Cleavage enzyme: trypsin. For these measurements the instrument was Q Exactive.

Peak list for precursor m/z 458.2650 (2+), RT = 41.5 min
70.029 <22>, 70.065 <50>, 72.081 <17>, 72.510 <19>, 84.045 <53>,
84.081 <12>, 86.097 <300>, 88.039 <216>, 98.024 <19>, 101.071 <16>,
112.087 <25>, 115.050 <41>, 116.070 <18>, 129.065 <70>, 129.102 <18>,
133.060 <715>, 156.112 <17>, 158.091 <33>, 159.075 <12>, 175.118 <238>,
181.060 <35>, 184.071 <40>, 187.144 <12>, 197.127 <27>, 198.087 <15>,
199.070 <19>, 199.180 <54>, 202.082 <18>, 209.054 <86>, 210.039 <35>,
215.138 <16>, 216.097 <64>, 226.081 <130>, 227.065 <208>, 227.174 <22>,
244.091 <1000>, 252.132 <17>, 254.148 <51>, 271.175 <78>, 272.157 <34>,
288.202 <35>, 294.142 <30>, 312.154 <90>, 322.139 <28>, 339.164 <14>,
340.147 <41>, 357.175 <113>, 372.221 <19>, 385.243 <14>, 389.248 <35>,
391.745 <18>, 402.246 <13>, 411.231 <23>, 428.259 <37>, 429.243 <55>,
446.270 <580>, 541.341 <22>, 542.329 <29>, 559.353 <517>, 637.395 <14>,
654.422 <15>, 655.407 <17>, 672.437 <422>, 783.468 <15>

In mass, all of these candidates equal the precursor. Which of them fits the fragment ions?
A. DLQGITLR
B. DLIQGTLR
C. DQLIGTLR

C
Matching the b and y ions to the spectrum gives 5 for A, 4 for B and 8 for C.

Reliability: firm
Interpreted peaks:
mz,ion
84.045,imm Q-NH3
86.097,imm L/I
88.039,a1
101.071,imm Q
112.087,imm R-NH3
158.091,y1-NH3
159.075,internal GT
175.118,y1
187.144,internal TL-CO
197.127,internal TL-H2O
199.180,internal LI-CO
215.138,internal TL
216.097,a2
226.081,b2-H2O
227.065,b2-NH3
227.174,internal LI
244.091,b2
254.148,internal IGT-H2O
271.175,y2-NH3
272.157,internal IGT
288.202,y2
339.164,b3-H2O
340.147,b3-NH3
357.175,b3
372.221,y3-NH3
385.243,internal LIGT
389.248,y3
391.745,y7-H2O++
428.259,y4-H2O
429.243,y4-NH3
446.270,y4
541.341,y5-H2O
542.329,y5-NH3
559.353,y5
654.422,y6-H2O
655.407,y6-NH3
672.437,y6
783.468,y7-NH3